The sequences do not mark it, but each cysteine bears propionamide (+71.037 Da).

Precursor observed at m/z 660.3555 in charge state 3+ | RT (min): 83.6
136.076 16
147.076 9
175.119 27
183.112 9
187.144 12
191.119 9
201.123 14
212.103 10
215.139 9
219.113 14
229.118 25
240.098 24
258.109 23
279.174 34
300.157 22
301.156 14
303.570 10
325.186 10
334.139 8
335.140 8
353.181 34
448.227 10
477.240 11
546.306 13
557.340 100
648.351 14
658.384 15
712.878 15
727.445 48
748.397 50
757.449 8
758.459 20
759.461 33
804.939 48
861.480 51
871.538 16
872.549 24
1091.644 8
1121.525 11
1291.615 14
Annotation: nothing assigned
Peptide call: none found

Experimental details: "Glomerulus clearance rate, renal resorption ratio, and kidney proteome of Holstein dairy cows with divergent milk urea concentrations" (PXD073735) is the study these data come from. The sample was obtained from Bos taurus. Proteolysis was carried out with trypsin. Instrument = Q Exactive HF.